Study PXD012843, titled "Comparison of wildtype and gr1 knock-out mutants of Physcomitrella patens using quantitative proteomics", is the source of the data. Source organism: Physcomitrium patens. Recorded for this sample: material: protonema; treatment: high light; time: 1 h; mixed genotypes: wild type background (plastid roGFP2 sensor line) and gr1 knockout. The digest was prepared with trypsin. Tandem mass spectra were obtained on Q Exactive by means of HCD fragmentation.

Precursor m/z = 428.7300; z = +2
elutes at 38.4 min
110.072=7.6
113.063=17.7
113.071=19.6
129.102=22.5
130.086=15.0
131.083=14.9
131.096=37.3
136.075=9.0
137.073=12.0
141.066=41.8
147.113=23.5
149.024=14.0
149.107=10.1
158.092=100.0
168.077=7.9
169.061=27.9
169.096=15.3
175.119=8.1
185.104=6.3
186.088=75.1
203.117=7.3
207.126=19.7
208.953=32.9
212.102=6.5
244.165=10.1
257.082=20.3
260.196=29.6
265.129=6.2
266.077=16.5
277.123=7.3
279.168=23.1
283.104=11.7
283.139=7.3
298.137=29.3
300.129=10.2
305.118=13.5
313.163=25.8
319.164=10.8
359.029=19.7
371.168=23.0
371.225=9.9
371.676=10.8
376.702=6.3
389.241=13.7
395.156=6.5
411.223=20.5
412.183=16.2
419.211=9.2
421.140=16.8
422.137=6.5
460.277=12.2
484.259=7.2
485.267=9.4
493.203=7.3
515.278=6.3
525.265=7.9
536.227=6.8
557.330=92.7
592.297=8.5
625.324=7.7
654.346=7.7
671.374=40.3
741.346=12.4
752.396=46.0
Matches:
- NANPAELK, near certain, 99%
Mods: none; Monoisotopic mass: 855.4450 Da; Precursor error: +0.5 ppm; Bond coverage: 6 of 7; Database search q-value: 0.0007; Measured neutral mass: 855.445 Da
Interpreted peaks: [(129.102, "y1-H2O"), (130.086, "y1-NH3"), (147.113, "y1"), (158.092, "a2"), (168.077, "b2-H2O"), (169.061, "b2-NH3"), (169.096, "int(PA)"), (186.088, "b2"), (212.102, "int(NP)"), (260.196, "y2"), (279.168, "y5++"), (283.104, "b3-NH3"), (283.139, "int(ANP)"), (298.137, "int(PAE)"), (300.129, "b3"), (371.225, "y3-H2O"), (389.241, "y3"), (411.223, "int(PAEL)"), (412.183, "int(NPAE)"), (460.277, "y4"), (557.330, "y5"), (654.346, "y6-NH3"), (671.374, "y6")]